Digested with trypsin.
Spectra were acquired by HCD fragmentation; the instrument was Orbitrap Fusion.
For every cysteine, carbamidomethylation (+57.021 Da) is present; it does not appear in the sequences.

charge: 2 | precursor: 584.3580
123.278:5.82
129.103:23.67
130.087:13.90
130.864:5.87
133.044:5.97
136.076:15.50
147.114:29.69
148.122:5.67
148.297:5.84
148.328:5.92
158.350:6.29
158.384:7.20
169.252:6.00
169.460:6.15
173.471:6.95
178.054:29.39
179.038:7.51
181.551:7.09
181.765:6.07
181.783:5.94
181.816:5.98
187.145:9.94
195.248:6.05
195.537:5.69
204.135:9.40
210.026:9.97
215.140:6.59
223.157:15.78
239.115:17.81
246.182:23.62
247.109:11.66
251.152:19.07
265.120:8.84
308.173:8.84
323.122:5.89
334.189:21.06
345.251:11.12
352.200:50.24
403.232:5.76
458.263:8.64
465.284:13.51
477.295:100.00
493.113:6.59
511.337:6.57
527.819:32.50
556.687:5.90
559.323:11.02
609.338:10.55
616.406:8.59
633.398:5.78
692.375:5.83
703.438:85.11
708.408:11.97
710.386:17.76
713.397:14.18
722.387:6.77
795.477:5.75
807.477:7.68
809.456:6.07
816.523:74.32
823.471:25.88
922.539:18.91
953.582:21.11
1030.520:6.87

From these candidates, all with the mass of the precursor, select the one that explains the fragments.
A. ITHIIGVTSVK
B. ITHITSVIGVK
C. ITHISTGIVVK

ITHISTGIVVK, candidate C. Matched b and y ions per candidate: 11 for A, 11 for B and 15 for C.

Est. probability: 0.99
Peak assignments: 477.295 [y(9)(2+)], 703.438 [y(7)], 816.523 [y(8)], 352.200 [b(3)], 527.819 [y(10)(2+)], 147.114 [y(1)], 823.471 [b(8)], 129.103 [y(1)-H2O], 246.182 [y(2)], 953.582 [y(9)], 334.189 [b(3)-H2O], 251.152 [internal HI], 922.539 [b(9)], 239.115 [internal TH], 710.386 [b(7)], 223.157 [internal HI-CO], 130.087 [y(1)-NH3], 465.284 [b(4)], 345.251 [y(3)], 187.145 [a(2)], 616.406 [y(6)], 215.140 [b(2)], 692.375 [b(7)-H2O], 403.232 [b(8)-H2O(2+)], 795.477 [a(8)]